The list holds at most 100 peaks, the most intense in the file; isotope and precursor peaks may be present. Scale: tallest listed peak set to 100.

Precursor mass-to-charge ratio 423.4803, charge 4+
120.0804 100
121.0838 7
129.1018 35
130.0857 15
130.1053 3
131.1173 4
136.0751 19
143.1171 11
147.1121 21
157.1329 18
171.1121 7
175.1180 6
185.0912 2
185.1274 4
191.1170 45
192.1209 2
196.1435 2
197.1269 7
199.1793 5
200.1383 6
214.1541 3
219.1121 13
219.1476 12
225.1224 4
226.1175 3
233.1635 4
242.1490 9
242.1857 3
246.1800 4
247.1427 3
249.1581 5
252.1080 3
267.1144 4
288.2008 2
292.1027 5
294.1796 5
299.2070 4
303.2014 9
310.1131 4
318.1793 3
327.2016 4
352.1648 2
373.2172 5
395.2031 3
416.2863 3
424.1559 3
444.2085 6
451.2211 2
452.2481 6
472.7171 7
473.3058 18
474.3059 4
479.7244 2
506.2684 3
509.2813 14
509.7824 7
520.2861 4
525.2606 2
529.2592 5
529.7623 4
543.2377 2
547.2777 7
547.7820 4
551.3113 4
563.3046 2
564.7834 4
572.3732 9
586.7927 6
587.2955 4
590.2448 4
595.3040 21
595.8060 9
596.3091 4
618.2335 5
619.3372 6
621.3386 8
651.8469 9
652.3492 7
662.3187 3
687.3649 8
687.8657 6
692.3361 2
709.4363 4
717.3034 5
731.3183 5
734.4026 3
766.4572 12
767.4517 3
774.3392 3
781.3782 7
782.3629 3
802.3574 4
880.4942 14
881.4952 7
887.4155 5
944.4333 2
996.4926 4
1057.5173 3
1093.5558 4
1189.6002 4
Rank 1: AFVAIGDHNGHVGLGVK
Probability: 99%
PTMs: none
Chemical formula: C76H119N23O21
Precursor mass error: -1.8 ppm
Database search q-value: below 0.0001
Protein: Small ribosomal subunit protein uS5 (MEDL_48894, A0A8S3TRQ2)
Organism: Mytilus edulis
Ion assignments:
120.08 immonium F
121.08 immonium F+i
129.10 y1-H2O
130.09 y1-NH3
130.11 y1-H2O+i
143.12 internal VA-CO
147.11 y1
157.13 internal AI-CO
171.11 internal VA
185.13 internal AI
191.12 a2
192.12 a2+i
219.11 b2
219.15 internal FV-CO
242.15 internal AIG
246.18 y2
247.14 internal FV
252.11 internal HN
303.20 y3
310.11 internal GDH
318.18 b3
327.20 internal VGLG
416.29 y4
424.16 internal GDHN
473.31 y5
474.31 y5+i
509.28 y10^2
509.78 y10^2+i
572.37 y6
586.79 y12-NH3^2
587.30 y12-NH3^2+i
595.30 y12^2
595.81 y12^2+i
596.31 y12^2+2i
651.85 y13^2
652.35 y13^2+i
687.36 y14^2
687.87 y14^2+i
709.44 y7
766.46 y8
880.49 y9
881.50 y9+i
1189.60 y12

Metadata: Sample species: Mytilus edulis. Cleavage enzyme: trypsin. Analysis was carried out on Q Exactive.